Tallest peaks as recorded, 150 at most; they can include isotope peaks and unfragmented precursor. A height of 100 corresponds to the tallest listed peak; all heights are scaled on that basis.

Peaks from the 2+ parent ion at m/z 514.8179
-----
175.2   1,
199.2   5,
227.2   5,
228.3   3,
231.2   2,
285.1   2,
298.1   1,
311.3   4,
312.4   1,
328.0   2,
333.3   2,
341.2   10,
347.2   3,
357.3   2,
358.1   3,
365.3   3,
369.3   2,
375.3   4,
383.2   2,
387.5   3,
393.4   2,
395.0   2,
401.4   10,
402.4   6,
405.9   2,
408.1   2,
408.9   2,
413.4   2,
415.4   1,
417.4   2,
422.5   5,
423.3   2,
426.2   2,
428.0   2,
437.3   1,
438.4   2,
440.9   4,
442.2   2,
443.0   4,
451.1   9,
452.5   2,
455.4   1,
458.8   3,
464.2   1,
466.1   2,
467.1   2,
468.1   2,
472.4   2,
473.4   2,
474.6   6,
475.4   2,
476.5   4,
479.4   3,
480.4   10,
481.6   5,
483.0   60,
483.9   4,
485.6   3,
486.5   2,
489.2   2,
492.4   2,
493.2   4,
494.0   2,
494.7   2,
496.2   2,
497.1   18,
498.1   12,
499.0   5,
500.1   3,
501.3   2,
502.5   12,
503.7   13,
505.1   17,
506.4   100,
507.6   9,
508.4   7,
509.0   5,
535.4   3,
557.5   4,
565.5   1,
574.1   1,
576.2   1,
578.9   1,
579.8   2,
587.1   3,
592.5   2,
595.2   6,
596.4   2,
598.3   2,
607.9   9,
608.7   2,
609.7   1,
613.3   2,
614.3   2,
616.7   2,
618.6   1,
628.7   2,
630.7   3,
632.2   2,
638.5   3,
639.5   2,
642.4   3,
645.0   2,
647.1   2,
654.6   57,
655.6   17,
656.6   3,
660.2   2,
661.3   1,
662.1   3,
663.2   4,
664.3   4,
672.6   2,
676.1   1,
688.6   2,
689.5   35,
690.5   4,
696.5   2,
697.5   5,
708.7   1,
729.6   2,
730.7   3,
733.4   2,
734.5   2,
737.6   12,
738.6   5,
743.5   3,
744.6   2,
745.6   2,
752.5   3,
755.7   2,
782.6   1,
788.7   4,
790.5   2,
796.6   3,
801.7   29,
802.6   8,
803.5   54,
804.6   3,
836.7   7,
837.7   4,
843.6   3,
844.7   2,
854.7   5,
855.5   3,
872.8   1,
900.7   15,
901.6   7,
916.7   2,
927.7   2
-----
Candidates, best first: {"KVM[Oxidation]PAVIVR": 0.99}
PTMs: oxidation on M3 | Formula: C46H85N13O11S | Mass error: +0.0 ppm | Explained intensity: 23% | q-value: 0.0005 | Protein: 60S ribosomal protein L23 (SELMODRAFT_165708, D8QW43)
Peaks accounted for: 387.5 y3, 557.5 y5, 654.6 y6, 801.7 y7, 401.4 y7^2, 900.7 y8, 451.1 y8^2, 375.3 b3, 472.4 b4, 642.4 b6, 755.7 b7, 854.7 b8, 737.6 b7-H2O, 836.7 b8-H2O, 655.6 y6 iso1, 802.6 y7 iso1, 901.6 y8 iso1

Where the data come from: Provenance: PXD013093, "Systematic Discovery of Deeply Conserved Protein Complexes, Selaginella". The sample was obtained from Selaginella moellendorffii. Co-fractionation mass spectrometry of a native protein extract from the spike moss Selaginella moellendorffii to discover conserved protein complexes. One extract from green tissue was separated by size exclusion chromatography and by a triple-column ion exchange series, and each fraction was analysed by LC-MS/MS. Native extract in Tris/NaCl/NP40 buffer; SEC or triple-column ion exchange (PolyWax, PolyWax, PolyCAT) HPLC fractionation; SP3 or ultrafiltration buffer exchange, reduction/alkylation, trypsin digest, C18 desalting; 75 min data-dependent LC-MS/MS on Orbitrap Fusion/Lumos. Protease used: trypsin. Tandem mass spectra were obtained on Orbitrap Fusion Lumos. Fragment tolerance: 0.5 m/z.